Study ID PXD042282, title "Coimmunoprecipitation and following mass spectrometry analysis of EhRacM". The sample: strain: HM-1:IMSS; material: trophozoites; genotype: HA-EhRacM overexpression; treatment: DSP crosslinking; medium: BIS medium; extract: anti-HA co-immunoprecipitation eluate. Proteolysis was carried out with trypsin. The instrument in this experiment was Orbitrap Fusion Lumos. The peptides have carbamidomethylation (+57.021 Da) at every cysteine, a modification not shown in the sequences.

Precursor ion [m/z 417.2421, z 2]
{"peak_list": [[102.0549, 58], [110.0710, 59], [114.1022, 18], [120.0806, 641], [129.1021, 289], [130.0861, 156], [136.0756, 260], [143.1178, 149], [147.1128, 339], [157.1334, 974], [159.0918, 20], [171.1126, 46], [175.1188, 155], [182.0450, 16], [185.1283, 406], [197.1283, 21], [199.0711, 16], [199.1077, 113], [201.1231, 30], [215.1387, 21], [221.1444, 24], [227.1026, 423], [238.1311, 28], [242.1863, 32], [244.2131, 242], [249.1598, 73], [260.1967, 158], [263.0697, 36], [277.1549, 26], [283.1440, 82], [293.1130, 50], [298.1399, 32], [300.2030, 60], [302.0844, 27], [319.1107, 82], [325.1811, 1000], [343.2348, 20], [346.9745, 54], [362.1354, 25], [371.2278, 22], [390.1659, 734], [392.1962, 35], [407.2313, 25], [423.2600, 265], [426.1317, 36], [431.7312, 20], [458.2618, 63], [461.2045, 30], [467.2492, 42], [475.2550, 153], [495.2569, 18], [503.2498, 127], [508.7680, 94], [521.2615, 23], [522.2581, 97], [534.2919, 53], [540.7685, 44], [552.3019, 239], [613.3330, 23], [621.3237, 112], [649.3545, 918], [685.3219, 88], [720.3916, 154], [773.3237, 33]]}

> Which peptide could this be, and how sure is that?
LAPEYIK
ID confidence: 0.99

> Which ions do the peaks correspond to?
102.0549 [imm. E], 129.1021 [y1-H2O], 130.0861 [y1-NH3], 136.0756 [imm. Y], 147.1128 [y1], 157.1334 [a2], 185.1283 [b2], 199.1077 [internal PE-CO], 227.1026 [internal PE], 242.1863 [y2-H2O], 249.1598 [internal YI-CO], 260.1967 [y2], 277.1549 [internal YI], 293.1130 [internal EY], 298.1399 [internal APE], 325.1811 [y5++], 390.1659 [internal PEY], 423.2600 [y3], 461.2045 [internal APEY], 503.2498 [internal PEYI], 534.2919 [y4-H2O], 552.3019 [y4], 649.3545 [y5], 720.3916 [y6]

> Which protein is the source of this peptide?
protein disulfide-isomerase (EHI_071590, C4MB38), residues 81 to 87.

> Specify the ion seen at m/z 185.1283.
m/z 185.1283 is due to b2, that is, the first 2 residues (LA), charge 1+.

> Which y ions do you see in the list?
y1, y2, y3, y4, y5 and y6.